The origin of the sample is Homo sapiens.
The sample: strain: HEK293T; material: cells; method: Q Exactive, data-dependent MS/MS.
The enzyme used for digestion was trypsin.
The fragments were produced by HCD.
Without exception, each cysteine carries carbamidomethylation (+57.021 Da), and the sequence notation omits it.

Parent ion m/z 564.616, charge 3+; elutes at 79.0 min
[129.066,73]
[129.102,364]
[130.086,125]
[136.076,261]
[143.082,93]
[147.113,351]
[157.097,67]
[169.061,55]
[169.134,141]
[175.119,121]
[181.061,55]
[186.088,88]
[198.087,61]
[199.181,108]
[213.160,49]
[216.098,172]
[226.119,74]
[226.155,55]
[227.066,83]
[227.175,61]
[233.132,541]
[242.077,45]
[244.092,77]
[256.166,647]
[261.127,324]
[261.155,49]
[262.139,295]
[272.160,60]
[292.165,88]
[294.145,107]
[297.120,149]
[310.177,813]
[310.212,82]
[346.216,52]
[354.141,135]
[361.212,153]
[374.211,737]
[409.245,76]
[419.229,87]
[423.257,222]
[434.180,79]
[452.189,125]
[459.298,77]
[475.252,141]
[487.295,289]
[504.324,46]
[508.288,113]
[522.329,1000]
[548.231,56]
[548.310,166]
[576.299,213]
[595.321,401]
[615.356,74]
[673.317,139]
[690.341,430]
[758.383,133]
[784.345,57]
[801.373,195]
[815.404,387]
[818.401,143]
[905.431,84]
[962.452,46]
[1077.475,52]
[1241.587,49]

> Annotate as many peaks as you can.
* 147.113 = y(1) +K
* 262.139 = y(2) +D
* 361.212 = y(3) +V
* 475.252 = y(4) +N
* 576.299 = y(5) +T
* 690.341 = y(6) +N
* 818.401 = y(7) +Q
* 905.431 = y(8) +S
* 962.452 = y(9) +G
* 1077.475 = y(10) +D
* 261.127 = b(2) +M[Oxidation]I
* 374.211 = b(3) +L
* 487.295 = b(4) +I
* 615.356 = b(5) +Q
* 129.102 = y(1)-H2O
* 130.086 = y(1)-NH3
* 673.317 = y(6)-NH3
* 801.373 = y(7)-NH3
* 310.212 = b(3)-CH4SO
* 233.132 = a(2)
* 346.216 = a(3)
* 459.298 = a(4)

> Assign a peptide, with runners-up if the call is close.
1) M[Oxidation]ILIQDGSQNTNVDK [99%]

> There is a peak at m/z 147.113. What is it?
For m/z 147.113, the assignment is y(1): the last residue (K), charge 1+.

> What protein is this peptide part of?
Far upstream element-binding protein 2 (KHSRP, Q92945), residues 267 to 281.

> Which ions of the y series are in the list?
y1, y2, y3, y4, y5, y6, y7, y8, y9 and y10.